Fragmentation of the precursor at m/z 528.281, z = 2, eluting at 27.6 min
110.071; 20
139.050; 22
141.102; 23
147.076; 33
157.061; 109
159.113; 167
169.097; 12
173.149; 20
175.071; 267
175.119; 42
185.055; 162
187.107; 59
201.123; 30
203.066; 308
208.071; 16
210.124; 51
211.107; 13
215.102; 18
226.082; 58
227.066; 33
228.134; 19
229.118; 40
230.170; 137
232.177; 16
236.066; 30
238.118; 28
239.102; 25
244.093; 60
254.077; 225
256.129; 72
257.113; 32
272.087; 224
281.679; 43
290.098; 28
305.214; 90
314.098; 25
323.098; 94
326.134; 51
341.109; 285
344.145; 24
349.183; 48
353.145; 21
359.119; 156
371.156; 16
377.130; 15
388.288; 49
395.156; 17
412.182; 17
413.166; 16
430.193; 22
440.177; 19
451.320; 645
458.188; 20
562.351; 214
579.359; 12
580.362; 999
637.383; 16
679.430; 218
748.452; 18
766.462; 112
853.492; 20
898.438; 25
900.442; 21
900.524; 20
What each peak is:
* 451.320 = y1 +K(tmtpro)
* 580.362 = y2 +E
* 679.430 = y3 +V
* 766.462 = y4 +S
* 853.492 = y5 +S
* 203.066 = b2 +DS
* 290.098 = b3 +S
* 377.130 = b4 +S
* 562.351 = y2-18
* 748.452 = y4-18
* 185.055 = b2-18
* 272.087 = b3-18
* 359.119 = b4-18
* 458.188 = b5-18
* 175.071 = a2
* 159.113 = SV-28 internal
* 169.097 = SV-18 internal
* 187.107 = SV internal
* 201.123 = VE-28 internal
* 211.107 = VE-18 internal
* 229.118 = VE internal
* 305.214 = cleaved tag
Peptide call: DSSSVEK(tmtpro)
Conf.: 98%
Calculated mass: 1054.5467 Da
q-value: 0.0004
Protein's organism: Mus musculus
Measured neutral mass: 1054.547 Da

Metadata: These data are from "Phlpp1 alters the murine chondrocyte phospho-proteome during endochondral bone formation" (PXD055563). The sample under study is from Mus musculus. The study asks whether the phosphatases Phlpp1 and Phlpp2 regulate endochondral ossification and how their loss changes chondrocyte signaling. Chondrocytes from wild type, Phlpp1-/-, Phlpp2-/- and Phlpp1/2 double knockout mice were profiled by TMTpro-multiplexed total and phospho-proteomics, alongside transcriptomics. Conditions of this sample: material: chondrocytes; extract: total protein (unenriched); fraction: 06. Enzyme used for proteolysis: trypsin. Instrument | Orbitrap Fusion Lumos.